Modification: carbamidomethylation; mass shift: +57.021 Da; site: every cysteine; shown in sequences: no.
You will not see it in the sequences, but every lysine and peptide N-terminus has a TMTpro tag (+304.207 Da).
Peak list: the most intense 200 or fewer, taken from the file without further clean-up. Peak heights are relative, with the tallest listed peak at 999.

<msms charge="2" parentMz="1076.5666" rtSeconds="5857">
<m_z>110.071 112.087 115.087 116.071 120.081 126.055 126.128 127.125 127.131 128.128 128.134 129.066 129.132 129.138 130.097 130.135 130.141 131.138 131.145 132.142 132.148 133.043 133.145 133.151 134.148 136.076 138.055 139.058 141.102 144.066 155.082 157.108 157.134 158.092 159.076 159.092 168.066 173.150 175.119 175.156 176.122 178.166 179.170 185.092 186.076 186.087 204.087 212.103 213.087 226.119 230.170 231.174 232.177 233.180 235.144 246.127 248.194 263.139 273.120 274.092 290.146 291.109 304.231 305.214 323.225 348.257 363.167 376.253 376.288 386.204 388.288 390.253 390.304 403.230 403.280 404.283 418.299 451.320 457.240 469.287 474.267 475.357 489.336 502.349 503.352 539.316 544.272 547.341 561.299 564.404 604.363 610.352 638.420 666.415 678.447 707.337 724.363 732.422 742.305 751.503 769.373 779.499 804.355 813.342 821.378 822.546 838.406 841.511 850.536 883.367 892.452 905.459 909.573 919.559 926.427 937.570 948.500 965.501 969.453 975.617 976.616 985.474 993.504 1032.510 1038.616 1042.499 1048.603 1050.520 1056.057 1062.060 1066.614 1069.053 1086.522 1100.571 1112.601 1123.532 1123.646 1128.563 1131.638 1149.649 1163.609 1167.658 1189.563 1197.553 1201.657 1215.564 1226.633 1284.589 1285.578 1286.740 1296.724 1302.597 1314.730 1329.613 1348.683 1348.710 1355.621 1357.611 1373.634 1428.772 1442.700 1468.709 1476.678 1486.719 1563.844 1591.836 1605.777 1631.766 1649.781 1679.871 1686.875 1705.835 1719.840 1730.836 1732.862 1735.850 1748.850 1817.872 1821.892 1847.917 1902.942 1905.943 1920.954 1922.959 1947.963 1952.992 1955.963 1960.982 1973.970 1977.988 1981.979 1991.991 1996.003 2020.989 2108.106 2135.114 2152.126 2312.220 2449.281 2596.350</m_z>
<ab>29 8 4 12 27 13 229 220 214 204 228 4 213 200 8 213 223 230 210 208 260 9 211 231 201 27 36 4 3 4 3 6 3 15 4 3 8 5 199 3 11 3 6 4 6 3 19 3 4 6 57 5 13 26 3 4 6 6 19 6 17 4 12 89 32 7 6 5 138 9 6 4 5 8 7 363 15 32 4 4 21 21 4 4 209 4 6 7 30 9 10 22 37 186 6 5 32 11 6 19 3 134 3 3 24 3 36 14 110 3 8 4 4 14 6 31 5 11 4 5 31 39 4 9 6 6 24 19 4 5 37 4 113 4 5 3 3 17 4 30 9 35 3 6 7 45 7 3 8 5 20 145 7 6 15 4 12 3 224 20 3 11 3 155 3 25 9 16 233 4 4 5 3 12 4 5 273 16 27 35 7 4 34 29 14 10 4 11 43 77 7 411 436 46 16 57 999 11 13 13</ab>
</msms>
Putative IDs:
1. VVYLASETFNYSAIDR | 99%
Formula: C92[13C]7H151N21[15N]2O30
Calculated monoisotopic mass: 2151.1173 Da
Mass error: +0.6 ppm
Cleavages seen: 15 of 15
From protein: Phosphatidylinositol 4-kinase type 2-alpha (Pi4k2a, Q99M64)
Protein positions: 212-227
Peak assignments:
  112.087 immonium R-NH3
  120.081 immonium F
  126.128 reporter
  127.125 reporter
  127.131 reporter
  128.128 reporter
  128.134 reporter
  129.132 reporter
  129.138 reporter
  130.135 reporter
  130.141 reporter
  131.138 reporter
  131.145 reporter
  132.142 reporter
  132.148 reporter
  133.145 reporter
  133.151 reporter
  134.148 reporter
  136.076 immonium Y
  157.108 y1-H2O+
  158.092 y1-NH3+
  159.076 int. AS
  175.119 y1+
  176.122 y1+ isotope
  235.144 int. VY-CO
  263.139 int. VY
  273.120 y2-NH3+
  290.146 y2+
  305.214 tag ion
  363.167 int. TFN
  376.288 a1+
  386.204 y3-NH3+
  403.230 y3+
  404.283 b1+
  457.240 y4-NH3+
  474.267 y4+
  475.357 a2+
  503.352 b2+
  544.272 y5-NH3+
  561.299 y5+
  638.420 a3+
  666.415 b3+
  707.337 y6-NH3+
  724.363 y6+
  751.503 a4+
  779.499 b4+
  821.378 y7-NH3+
  822.546 a5+
  838.406 y7+
  850.536 b5+
  909.573 a6+
  919.559 b6-H2O+
  937.570 b6+
  985.474 y8+
  1038.616 a7+
  1048.603 b7-H2O+
  1066.614 b7+
  1086.522 y9+
  1149.649 b8-H2O+
  1167.658 b8+
  1197.553 y10-H2O+
  1215.564 y10+
  1284.589 y11-H2O+
  1285.578 y11-NH3+
  1286.740 a9+
  1296.724 b9-H2O+
  1302.597 y11+
  1314.730 b9+
  1355.621 y12-H2O+
  1373.634 y12+
  1428.772 b10+
  1468.709 y13-H2O+
  1486.719 y13+
  1563.844 a11+
  1591.836 b11+
  1631.766 y14-H2O+
  1649.781 y14+
  1730.836 y15-H2O+
  1732.862 b13-NH3+
  1748.850 y15+
  1960.982 b15-NH3+
  2152.126 parent+

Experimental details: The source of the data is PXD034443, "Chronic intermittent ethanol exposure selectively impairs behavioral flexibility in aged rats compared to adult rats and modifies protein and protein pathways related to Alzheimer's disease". The origin of the sample is Rattus norvegicus. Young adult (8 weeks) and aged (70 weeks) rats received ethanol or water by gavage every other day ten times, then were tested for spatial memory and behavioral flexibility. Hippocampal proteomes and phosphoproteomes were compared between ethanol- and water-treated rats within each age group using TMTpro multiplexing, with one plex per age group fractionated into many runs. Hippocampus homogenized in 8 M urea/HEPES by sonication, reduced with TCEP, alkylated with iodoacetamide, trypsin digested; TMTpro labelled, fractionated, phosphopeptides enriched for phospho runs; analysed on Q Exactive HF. Recorded for this sample: material: hippocampus; time: young adult (8 weeks old at start); tmt mix: ethanol gavage and water gavage rats; fraction: 9. Digestion enzyme: trypsin. Recorded on Q Exactive HF.